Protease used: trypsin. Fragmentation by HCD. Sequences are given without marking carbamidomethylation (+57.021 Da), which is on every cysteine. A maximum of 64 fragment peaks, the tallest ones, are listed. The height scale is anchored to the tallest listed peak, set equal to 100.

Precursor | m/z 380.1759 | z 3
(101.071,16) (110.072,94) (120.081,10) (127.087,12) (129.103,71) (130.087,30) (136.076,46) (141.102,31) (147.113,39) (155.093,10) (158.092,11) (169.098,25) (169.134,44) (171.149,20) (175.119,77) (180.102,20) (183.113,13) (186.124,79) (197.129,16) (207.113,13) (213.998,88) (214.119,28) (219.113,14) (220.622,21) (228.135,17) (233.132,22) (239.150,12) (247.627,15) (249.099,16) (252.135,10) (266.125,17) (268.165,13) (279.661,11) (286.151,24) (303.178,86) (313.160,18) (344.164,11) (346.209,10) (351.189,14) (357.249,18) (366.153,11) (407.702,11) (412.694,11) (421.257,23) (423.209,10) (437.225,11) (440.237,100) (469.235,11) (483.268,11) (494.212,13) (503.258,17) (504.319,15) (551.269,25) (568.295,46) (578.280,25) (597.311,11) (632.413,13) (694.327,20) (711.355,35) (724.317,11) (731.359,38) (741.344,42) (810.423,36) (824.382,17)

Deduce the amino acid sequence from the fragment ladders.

At charge 3+, a precursor m/z of 380.1759 gives a neutral mass of 1137.506 Da.

y ladder from the C-terminus, baseline water + proton = 19.018:
y1 175.119: +156.101 = R
y2 303.178: +128.059 = Q
y3 440.237: +137.059 = H
y4 568.295: +128.058 = Q
y5 731.359: +163.064 = Y
Step from the final y ion to the whole peptide (MH+): 407.15 = unidentified residues

Partial sequence: (407.15 Da)YQHQR.

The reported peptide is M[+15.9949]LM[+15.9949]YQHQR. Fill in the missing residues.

The gap of 407.15 is M[+15.9949]LM[+15.9949], calculated 407.155.
Whole peptide: calculated 1137.506 Da, measured 1137.506.

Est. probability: 0.99
Peak labels: [(101.071, "Q immonium"), (110.072, "H immonium"), (136.076, "Y immonium"), (158.092, "y1-NH3"), (175.119, "y1"), (197.129, "b2-CH4SO"), (220.622, "y3²⁺"), (233.132, "a2"), (286.151, "y2-NH3"), (303.178, "y2"), (344.164, "b3-CH4SO"), (423.209, "y3-NH3"), (440.237, "y3"), (551.269, "y4-NH3"), (568.295, "y4"), (731.359, "y5")]
Further peaks fit a co-eluting peptide: INVVNNHQAK, 3+, precursor 379.54. Ions: y1 147.113, b2 228.135, y3 346.209, y4 483.268, y5 597.311, y6 711.355, y7 810.423